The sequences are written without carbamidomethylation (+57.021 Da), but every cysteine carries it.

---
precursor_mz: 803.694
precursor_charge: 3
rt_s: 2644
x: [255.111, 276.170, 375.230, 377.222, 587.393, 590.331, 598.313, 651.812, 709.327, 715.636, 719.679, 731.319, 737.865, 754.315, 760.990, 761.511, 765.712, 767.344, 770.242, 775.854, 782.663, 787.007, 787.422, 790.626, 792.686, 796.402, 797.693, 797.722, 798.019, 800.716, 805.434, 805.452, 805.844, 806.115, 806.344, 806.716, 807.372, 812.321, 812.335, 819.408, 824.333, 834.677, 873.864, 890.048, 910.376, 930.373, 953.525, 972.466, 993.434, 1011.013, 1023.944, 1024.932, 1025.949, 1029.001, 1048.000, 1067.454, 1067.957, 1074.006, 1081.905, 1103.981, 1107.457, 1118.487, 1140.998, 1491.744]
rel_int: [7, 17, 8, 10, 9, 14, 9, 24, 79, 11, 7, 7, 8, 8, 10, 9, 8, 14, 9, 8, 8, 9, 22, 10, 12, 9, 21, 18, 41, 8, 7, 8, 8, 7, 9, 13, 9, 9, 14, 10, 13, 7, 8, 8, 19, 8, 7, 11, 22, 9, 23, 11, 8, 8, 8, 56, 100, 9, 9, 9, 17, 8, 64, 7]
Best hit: KFSGGLGDDDDREDDNQAWLR
Confidence in the match: probable, 90%
PTMs: none; Formula: C100H149N31O39; Bonds covered: 8 of 20; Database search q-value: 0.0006; Order taken from the database: G4-L6, G7-D10, R12-D14, N16-R21
Peak annotations: 276.170 [b2]; 590.331 [b6]; 651.812 [y10²⁺]; 709.327 [y11²⁺]; 754.315 [b14²⁺]; 787.422 [y6]; 797.693 [p-H2O³⁺]; 798.019 [p-NH3³⁺]; 910.376 [y15²⁺]; 1023.944 [y18²⁺]; 1067.454 [y19²⁺]; 1067.957 [y19²⁺ iso1]; 1107.457 [b11]; 1140.998 [y20²⁺]

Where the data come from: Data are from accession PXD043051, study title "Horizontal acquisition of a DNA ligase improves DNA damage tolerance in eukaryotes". The sample derives from Adineta vaga. Recorded for this sample: material: whole animal soluble protein extract. Proteolysis: trypsin. Data were collected on timsTOF Pro.